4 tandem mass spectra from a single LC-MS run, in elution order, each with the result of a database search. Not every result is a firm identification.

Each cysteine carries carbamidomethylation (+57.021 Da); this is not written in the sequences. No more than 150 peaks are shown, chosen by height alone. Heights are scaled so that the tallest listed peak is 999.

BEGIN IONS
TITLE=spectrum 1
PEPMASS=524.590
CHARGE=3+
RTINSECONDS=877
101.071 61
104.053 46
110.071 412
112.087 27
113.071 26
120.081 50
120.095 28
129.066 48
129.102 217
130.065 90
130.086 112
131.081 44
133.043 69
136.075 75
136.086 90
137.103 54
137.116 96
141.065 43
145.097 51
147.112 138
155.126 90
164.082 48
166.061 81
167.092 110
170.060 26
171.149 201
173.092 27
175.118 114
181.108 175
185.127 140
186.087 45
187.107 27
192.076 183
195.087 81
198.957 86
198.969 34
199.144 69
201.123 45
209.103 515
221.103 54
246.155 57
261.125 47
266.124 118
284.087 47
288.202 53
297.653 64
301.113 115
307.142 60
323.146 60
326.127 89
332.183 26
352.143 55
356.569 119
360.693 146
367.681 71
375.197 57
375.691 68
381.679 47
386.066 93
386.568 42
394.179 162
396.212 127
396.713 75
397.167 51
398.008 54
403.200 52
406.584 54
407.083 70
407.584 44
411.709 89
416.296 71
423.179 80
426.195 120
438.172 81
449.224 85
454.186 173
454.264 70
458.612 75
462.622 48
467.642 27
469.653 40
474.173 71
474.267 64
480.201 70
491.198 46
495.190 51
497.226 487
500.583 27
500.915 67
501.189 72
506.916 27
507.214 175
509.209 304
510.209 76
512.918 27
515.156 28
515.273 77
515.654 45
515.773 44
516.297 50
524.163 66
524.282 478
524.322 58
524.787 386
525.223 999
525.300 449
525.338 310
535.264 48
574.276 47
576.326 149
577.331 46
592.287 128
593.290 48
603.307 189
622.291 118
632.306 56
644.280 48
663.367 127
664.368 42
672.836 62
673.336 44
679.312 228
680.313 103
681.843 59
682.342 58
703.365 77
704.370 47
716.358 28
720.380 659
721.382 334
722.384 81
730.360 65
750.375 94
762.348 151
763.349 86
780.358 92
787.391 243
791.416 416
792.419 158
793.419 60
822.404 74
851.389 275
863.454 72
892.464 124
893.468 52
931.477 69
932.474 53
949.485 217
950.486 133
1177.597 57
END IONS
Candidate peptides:
#1 AHGQDLGTAGSCLRK as its M+1 isotope 90%
Matched intensity: 45%
Assigned peaks: 147.112: y1+, 416.296: y3+, 576.326: y4+, 332.183: y5++, 720.380: y6+, 360.693: y6++, 791.416: y7+, 396.212: y7++, 892.464: y8+, 949.485: y9+, 1177.597: y11+, 681.843: y13++, 750.375: y14++, 500.583: y14+++, 209.103: b2+, 266.124: b3+, 394.179: b4+, 509.209: b5+, 622.291: b6+, 679.312: b7+, 780.358: b8+, 851.389: b9+, 129.102: y1-H2O+, 130.086: y1-NH3+, 931.477: y9-H2O+, 672.836: y13-H2O++, 491.198: b5-H2O+, 762.348: b8-H2O+, 381.679: b8-H2O++, 181.108: a2+, 129.066: AG internal, 145.097: TA-CO internal, 167.092: HG-CO internal, 173.092: TA internal, 186.087: GQ internal, 195.087: HG internal, 301.113: GQD internal, 323.146: HGQ internal, 438.172: HGQD internal, 101.071: imm Q, 110.071: imm H, 112.087: imm R-NH3, 133.043: imm C(cam), 396.713: y7++ isotope, 500.915: y14+++ isotope, 510.209: b5+ isotope, 577.331: y4+ isotope, 673.336: y13-H2O++ isotope, 680.313: b7+ isotope, 682.342: y13++ isotope, 721.382: y6+ isotope, 722.384: y6+ 2nd isotope, 763.349: b8-H2O+ isotope, 792.419: y7+ isotope, 793.419: y7+ 2nd isotope, 893.468: y8+ isotope, 932.474: y9-H2O+ isotope, 950.486: y9+ isotope

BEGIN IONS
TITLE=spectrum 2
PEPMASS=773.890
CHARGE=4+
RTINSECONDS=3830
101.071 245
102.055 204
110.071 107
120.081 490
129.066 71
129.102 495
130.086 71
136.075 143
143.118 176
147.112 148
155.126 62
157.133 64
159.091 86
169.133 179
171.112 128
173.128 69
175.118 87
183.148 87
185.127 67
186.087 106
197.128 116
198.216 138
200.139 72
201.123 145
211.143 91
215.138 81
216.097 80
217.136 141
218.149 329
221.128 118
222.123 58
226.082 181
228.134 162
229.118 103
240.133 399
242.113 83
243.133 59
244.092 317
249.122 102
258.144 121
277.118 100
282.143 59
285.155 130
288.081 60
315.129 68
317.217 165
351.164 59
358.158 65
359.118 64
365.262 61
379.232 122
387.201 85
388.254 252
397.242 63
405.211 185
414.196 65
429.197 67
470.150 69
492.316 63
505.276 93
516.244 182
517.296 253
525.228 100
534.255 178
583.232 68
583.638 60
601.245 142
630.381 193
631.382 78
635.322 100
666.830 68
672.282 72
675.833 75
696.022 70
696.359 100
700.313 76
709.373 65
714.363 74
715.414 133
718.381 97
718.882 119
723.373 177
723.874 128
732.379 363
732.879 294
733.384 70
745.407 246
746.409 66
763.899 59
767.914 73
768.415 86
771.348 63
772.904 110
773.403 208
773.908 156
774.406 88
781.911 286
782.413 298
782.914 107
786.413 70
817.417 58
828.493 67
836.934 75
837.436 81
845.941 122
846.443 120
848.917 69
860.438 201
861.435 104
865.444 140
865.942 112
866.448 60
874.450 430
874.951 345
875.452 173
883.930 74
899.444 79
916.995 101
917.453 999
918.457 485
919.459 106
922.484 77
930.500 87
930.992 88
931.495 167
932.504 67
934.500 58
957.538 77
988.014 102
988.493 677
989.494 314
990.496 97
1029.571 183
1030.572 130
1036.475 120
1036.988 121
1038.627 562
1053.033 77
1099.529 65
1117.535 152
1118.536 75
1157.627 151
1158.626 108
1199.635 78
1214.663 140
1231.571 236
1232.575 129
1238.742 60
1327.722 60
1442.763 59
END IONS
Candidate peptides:
#1 EKFEPTVFRDTLVQGLNEAGDDLEAVAK as its M+1 isotope 80%
#2 EKFEPTVFRDTLVQGLN(+0.98)EAGDDLEAVAK 5%
Assigned peaks for the leading candidate: 147.112: y1+, 218.149: y2+, 317.217: y3+, 388.254: y4+, 517.296: y5+, 630.381: y6+, 745.407: y7+, 860.438: y8+, 917.453: y9+, 988.493: y10+, 1117.535: y11+, 1231.571: y12+, 258.144: b2+, 405.211: b3+, 534.255: b4+, 675.833: b11++, 732.379: b12++, 781.911: b13++, 845.941: b14++, 874.450: b15++, 988.014: b17++, 129.102: y1-H2O+, 130.086: y1-NH3+, 200.139: y2-H2O+, 201.123: y2-NH3+, 899.444: y9-H2O+, 1099.529: y11-H2O+, 240.133: b2-H2O+, 387.201: b3-H2O+, 516.244: b4-H2O+, 666.830: b11-H2O++, 723.373: b12-H2O++, 836.934: b14-H2O++, 865.444: b15-H2O++, 922.484: b16-NH3++, 102.055: a1+, 129.066: AG internal, 143.118: GL-CO internal, 171.112: GL internal, 186.087: QG internal, 197.128: TL-H2O internal, 215.138: TL internal, 216.097: NE-CO internal, 226.082: NE-H2O internal, 228.134: VQ internal, 229.118: DL internal, 243.133: LE internal, 244.092: NE internal, 249.122: FE-CO internal, 277.118: FE internal, 285.155: VQG internal, 288.081: GDD internal, 315.129: NEA internal, 358.158: DLE internal, 359.118: AGDD internal, 414.196: GLNE internal, 429.197: DLEA internal, 101.071: imm Q, 120.081: imm F, 631.382: y6+ isotope, 723.874: b12-H2O++ isotope, 732.879: b12++ isotope, 733.384: b12++ 2nd isotope, 746.409: y7+ isotope, 782.413: b13++ isotope, 782.914: b13++ 2nd isotope, 837.436: b14-H2O++ isotope, 846.443: b14++ isotope, 861.435: y8+ isotope, 865.942: b15-H2O++ isotope, 866.448: b15-H2O++ 2nd isotope, 874.951: b15++ isotope, 875.452: b15++ 2nd isotope, 918.457: y9+ isotope, 919.459: y9+ 2nd isotope, 989.494: y10+ isotope, 990.496: y10+ 2nd isotope, 1118.536: y11+ isotope, 1232.575: y12+ isotope

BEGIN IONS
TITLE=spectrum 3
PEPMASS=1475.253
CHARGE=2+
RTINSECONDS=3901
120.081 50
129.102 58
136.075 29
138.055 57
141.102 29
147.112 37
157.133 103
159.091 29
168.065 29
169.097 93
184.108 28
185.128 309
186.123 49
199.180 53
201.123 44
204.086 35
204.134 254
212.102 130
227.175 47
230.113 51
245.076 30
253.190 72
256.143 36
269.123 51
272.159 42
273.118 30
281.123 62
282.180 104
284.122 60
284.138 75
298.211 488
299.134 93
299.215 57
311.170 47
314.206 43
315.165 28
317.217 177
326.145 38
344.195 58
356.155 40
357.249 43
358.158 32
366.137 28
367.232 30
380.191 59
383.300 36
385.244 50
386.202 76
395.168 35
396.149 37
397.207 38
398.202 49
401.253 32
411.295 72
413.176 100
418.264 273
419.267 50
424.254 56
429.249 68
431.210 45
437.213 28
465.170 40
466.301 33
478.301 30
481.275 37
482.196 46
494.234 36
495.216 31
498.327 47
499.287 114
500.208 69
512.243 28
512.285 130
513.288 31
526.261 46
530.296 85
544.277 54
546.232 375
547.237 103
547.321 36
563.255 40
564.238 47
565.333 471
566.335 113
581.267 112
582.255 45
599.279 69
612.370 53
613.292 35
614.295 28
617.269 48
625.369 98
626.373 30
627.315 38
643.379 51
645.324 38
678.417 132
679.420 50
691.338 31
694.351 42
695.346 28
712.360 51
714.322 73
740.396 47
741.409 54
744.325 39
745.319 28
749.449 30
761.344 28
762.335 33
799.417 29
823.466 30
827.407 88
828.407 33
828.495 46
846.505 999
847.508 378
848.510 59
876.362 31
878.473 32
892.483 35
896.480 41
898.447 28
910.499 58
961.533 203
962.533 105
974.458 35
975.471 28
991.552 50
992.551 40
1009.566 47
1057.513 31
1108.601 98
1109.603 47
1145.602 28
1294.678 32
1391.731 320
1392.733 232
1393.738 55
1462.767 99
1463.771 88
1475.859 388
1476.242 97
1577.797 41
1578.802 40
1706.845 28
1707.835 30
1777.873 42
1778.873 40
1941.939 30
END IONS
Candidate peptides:
#1 AIIISGGPNSVYAEDAPWFDPAIFTIGK 99%
Matched intensity: 69%
Assigned peaks: 147.112: y1+, 204.134: y2+, 317.217: y3+, 418.264: y4+, 565.333: y5+, 678.417: y6+, 749.449: y7+, 846.505: y8+, 961.533: y9+, 1108.601: y10+, 1294.678: y11+, 1391.731: y12+, 1462.767: y13+, 1577.797: y14+, 1706.845: y15+, 1777.873: y16+, 185.128: b2+, 298.211: b3+, 411.295: b4+, 498.327: b5+, 612.370: b7+, 823.466: b9+, 910.499: b10+, 1009.566: b11+, 129.102: y1-H2O+, 186.123: y2-H2O+, 547.321: y5-H2O+, 828.495: y8-H2O+, 892.483: b10-H2O+, 991.552: b11-H2O+, 157.133: a2+, 383.300: a4+, 141.102: AP-CO internal, 169.097: AP internal, 184.108: PN-CO internal, 199.180: II-CO internal, 201.123: IS internal, 212.102: PN internal, 227.175: II internal, 245.076: ED internal, 256.143: PW-CO internal, 269.123: GPN internal, 272.159: TIG internal, 281.123: PNS-H2O internal, 282.180: PAI internal, 284.122: DAP internal, 284.138: PW internal, 299.134: PNS internal, 314.206: IIS internal, 315.165: ISGG internal, 326.145: GGPN internal, 356.155: GPNS internal, 397.207: DPAI internal, 398.202: PNSV internal, 429.249: PAIF internal, 431.210: PWF internal, 530.296: PAIFT internal, 546.232: PWFD internal, 643.379: PAIFTI internal, 714.322: PWFDPA internal, 120.081: imm F, 136.075: imm Y, 159.091: imm W, 299.215: b3+ isotope, 419.267: y4+ isotope, 547.237: PWFD internal isotope, 566.335: y5+ isotope, 679.420: y6+ isotope, 847.508: y8+ isotope, 848.510: y8+ 2nd isotope, 962.533: y9+ isotope, 992.551: b11-H2O+ isotope, 1109.603: y10+ isotope, 1392.733: y12+ isotope, 1393.738: y12+ 2nd isotope, 1463.771: y13+ isotope, 1578.802: y14+ isotope, 1707.835: y15+ isotope, 1778.873: y16+ isotope

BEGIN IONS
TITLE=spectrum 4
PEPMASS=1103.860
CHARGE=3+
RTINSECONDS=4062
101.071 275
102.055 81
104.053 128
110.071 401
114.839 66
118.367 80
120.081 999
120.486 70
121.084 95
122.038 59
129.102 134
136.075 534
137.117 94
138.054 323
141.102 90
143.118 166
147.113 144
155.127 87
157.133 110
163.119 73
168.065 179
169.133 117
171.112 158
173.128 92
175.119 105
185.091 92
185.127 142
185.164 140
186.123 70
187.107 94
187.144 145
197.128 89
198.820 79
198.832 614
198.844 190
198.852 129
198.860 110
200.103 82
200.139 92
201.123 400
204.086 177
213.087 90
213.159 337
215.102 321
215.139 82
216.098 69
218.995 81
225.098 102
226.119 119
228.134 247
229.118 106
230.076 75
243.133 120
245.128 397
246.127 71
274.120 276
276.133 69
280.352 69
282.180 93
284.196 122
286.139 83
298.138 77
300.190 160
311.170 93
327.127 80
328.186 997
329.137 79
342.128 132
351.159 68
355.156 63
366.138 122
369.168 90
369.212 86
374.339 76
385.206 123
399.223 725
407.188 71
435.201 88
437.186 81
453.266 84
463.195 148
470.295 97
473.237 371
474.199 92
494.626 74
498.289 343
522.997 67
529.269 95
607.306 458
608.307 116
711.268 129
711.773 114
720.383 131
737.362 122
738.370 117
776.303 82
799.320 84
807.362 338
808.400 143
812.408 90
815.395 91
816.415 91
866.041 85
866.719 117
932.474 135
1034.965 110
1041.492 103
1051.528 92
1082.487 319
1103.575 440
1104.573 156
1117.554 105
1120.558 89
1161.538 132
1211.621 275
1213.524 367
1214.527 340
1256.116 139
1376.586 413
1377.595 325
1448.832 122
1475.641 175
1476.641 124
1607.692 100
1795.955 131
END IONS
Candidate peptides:
#1 VDIVAINDPFIDLNYMVYMFQYDSTHGK as its M+1 isotope 85%
Matched intensity: 41%
Assigned peaks: 147.113: y1+, 529.269: y5+, 807.362: y7+, 1082.487: y9+, 1213.524: y10+, 1376.586: y11+, 1475.641: y12+, 215.102: b2+, 328.186: b3+, 498.289: b5+, 129.102: y1-H2O+, 186.123: y2-H2O+, 187.107: a2+, 300.190: a3+, 470.295: a5+, 284.196: IVA internal, 327.127: NDP internal, 399.223: DIVA internal, 473.237: DPFI internal, 474.199: NDPF internal, 101.071: imm Q, 104.053: imm M, 110.071: imm H, 120.081: imm F, 136.075: imm Y, 121.084: imm F isotope, 1214.527: y10+ isotope, 1377.595: y11+ isotope, 1476.641: y12+ isotope

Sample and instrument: Sampled organism(s): Homo sapiens. The sample: strain: HEK293; material: cells; extract: total proteome; method: SILAC labelling; fraction: 14. Protease used: trypsin. Which fragmentation method? HCD.